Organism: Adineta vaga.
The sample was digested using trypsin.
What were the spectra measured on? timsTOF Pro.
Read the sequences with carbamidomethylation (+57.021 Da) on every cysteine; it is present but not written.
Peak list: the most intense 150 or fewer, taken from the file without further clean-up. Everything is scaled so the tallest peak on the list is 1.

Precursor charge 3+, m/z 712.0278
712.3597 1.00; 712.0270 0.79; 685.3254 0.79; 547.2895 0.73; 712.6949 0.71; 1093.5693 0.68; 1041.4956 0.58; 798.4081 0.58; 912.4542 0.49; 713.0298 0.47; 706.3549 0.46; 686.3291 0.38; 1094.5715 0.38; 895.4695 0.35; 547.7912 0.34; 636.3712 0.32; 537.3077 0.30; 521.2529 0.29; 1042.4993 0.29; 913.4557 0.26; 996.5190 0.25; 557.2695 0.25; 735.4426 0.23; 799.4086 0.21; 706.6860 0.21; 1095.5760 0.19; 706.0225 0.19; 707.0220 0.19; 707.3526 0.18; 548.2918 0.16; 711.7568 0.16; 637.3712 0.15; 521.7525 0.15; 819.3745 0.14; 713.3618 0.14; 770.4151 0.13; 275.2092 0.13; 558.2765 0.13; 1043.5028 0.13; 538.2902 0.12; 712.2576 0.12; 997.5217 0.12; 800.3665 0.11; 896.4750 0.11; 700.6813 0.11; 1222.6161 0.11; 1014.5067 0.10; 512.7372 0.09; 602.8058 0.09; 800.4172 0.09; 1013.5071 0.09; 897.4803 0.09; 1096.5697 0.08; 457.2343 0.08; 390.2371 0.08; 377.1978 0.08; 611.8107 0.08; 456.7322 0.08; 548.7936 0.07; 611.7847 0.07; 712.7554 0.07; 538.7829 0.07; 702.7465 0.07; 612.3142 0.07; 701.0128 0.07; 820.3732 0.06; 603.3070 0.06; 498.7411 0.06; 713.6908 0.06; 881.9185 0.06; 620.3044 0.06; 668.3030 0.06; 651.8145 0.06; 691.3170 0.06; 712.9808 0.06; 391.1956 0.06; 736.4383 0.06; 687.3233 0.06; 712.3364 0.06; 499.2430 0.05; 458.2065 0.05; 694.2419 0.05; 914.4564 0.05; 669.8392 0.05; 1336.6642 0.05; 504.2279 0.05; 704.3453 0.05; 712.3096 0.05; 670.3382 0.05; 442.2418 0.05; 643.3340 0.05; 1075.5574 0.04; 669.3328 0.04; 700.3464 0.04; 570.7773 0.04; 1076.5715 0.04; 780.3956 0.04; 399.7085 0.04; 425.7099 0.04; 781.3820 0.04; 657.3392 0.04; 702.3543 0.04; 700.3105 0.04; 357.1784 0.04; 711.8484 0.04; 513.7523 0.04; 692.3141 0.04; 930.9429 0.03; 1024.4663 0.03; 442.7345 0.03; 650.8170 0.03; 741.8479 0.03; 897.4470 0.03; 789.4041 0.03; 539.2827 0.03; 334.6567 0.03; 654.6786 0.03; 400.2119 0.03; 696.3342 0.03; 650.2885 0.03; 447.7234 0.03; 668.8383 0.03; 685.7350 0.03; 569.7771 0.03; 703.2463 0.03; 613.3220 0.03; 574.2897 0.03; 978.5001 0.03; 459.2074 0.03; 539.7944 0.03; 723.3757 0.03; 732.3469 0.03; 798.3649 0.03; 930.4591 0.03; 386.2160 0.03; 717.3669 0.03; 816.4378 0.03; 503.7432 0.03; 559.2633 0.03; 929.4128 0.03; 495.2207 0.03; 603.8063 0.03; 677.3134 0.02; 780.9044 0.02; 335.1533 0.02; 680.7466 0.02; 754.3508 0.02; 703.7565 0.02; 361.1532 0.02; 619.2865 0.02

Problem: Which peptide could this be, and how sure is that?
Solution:
* GDRLDQLNEPTCVVFDKK, 0.99

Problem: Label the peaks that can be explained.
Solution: 275.2092 y2, 334.6567 b6-NH3^2, 357.1784 int LDQ, 361.1532 int TCV, 390.2371 y3, 391.1956 b7-NH3^2, 399.7085 b7^2, 400.2119 b7^2 13C, 442.2418 b4, 447.7234 b8-H2O^2, 456.7322 b8^2, 457.2343 b8^2 13C, 458.2065 int PTCV, 459.2074 int PTCV 13C, 512.7372 b9-NH3^2, 521.2529 b9^2, 521.7525 b9^2 13C, 537.3077 y4, 538.2902 y9-H2O^2, 538.7829 y9-NH3^2, 539.2827 y9-NH3^2 13C, 547.2895 y9^2, 547.7912 y9^2 13C, 548.2918 y9^2 13C2, 548.7936 y9^2 13C3, 557.2695 b5, 558.2765 b5 13C, 569.7771 b10^2, 602.8058 y10-H2O^2, 603.3070 y10-H2O^2 13C, 603.8063 y10-H2O^2 13C2, 611.7847 b11-NH3^2, 611.8107 y10^2, 612.3142 y10^2 13C, 620.3044 b11^2, 636.3712 y5, 637.3712 y5 13C, 654.6786 y16^3, 668.3030 b6-NH3, 668.8383 y11^2, 685.3254 b6, 686.3291 b6 13C, 691.3170 b12-H2O^2, 700.3105 b12^2, 704.3453 int PTCVVF, 706.0225 precursor-H2O^3, 706.3549 precursor-NH3^3, 706.6860 precursor-NH3^3 13C, 707.0220 precursor-NH3^3 13C2, 707.3526 precursor-NH3^3 13C3, 712.0270 precursor^3, 735.4426 y6, 770.4151 a7, 780.3956 b7-H2O, 781.3820 b7-NH3, 789.4041 y13^2, 798.4081 b7, 799.4086 b7 13C, 800.4172 b7 13C2, 895.4695 y7, 896.4750 y7 13C, 897.4803 y7 13C2, 912.4542 b8, 913.4557 b8 13C, 914.4564 b8 13C2, 978.5001 y8-H2O, 996.5190 y8, 997.5217 y8 13C, 1013.5071 a9, 1014.5067 a9 13C, 1024.4663 b9-NH3, 1041.4956 b9, 1042.4993 b9 13C, 1043.5028 b9 13C2, 1075.5574 y9-H2O, 1093.5693 y9, 1094.5715 y9 13C, 1095.5760 y9 13C2, 1096.5697 y9 13C3, 1222.6161 y10, 1336.6642 y11